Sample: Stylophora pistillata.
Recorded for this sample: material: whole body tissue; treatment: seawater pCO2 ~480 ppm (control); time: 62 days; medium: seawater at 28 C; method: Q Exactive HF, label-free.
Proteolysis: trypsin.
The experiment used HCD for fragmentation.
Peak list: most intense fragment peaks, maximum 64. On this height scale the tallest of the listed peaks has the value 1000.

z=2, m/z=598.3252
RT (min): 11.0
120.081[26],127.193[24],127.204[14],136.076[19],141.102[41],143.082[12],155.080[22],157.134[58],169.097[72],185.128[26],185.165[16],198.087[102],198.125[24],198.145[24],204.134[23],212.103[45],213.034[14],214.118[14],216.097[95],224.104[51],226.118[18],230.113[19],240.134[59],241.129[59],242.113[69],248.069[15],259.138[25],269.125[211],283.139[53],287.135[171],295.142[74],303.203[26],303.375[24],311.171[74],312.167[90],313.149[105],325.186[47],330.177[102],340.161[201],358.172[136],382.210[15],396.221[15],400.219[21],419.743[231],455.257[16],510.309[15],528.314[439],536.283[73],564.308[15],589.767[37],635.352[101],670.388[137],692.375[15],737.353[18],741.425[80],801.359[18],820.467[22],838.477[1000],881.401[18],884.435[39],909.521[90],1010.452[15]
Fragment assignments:
- y2 +GK, 204.13
- y3 +V, 303.20
- y6 +PGA, 528.31
- y8 +AA, 670.39
- y9 +A, 741.43
- y10 +P, 838.48
- y10^2+, 419.74
- y11 +A, 909.52
- y11^2+, 455.26
- b3 +AGS, 216.10
- b4 +A, 287.14
- b5 +A, 358.17
- b3-H2O, 198.09
- b4-H2O, 269.13
- b5-H2O, 340.16
- a4, 259.14
- a5, 330.18
- int AP-CO, 141.10
- int AA, 143.08
- int PG, 155.08
- int AP, 169.10
- int SAA-H2O, 212.10
- int AAA, 214.12
- int APG, 226.12
- int SAA, 230.11
- int AAP, 240.13
- int AAPA, 311.17
- int PGAV, 325.19
- int PGAVG, 382.21
Possible sequences:
* AGSAAPAAAPGAVGK, probability 99%
Formula: C51H86N16O17
Error: +0.1 ppm
Intensity explained: 74%
Species: Stylophora pistillata
Precursor neutral mass: 1194.636 Da